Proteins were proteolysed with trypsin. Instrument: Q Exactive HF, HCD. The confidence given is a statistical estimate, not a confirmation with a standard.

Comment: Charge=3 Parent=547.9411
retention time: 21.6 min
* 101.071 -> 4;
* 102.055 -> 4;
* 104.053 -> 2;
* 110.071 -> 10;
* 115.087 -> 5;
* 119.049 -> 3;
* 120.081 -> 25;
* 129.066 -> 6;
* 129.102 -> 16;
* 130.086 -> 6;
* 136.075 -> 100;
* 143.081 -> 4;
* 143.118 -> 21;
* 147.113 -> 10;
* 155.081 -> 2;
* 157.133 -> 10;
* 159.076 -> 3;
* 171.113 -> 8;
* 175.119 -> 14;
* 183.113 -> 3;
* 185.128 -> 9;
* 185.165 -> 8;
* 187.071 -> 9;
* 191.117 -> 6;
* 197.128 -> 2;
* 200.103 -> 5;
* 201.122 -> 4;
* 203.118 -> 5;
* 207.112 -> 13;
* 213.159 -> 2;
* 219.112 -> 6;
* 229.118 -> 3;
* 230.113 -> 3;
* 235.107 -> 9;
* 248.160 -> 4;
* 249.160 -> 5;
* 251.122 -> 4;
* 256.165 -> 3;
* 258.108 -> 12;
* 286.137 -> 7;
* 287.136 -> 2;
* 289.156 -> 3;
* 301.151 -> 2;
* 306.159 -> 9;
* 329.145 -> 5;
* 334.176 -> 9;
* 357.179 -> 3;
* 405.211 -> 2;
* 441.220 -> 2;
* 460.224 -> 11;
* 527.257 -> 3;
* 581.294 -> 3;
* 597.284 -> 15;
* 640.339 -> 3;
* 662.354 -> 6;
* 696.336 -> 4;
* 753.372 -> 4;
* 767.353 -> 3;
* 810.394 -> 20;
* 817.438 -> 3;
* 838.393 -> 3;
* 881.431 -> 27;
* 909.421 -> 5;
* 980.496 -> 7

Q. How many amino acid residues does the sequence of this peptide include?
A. It contains 17 residues.

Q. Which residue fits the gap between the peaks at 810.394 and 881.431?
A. A difference of 71.037 is observed; it matches alanine (A), residue mass 71.037.

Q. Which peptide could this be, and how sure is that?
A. GLYAAGEVAGGVHGNNR 99%

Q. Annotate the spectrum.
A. 175.119: y1 | 460.224: y4 | 597.284: y5 | 753.372: y7 | 810.394: y8 | 881.431: y9 | 441.220: y9^2 | 980.496: y10 | 171.113: b2 | 334.176: b3 | 405.211: b4 | 143.118: a2 | 101.071: int(AG-CO) | 115.087: int(AA-CO) | 129.066: int(AG) | 143.081: int(AA) | 159.076: int(GE-CO) | 187.071: int(GE) | 200.103: int(AAG) | 201.122: int(EV-CO) | 207.112: int(YA-CO) | 229.118: int(EV) | 235.107: int(YA) | 258.108: int(AGE) | 286.137: int(GEV) | 329.145: int(AAGE) | 357.179: int(AGEV) | 102.055: imm. E | 110.071: imm. H | 136.075: imm. Y

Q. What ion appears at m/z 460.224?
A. m/z 460.224, ion y4, the last 4 residues (GNNR), charge 1+.

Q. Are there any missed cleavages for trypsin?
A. It has none.

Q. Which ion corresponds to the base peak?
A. m/z 136.075, ion imm. Y, the immonium ion of tyrosine.

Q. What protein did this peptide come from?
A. Cytochrome b5 heme-binding domain-containing protein (PCOR1329_LOCUS7183, A0ABN9Q2J5, Prorocentrum cordatum), residues 3309 to 3325 (shared; other genes: 8).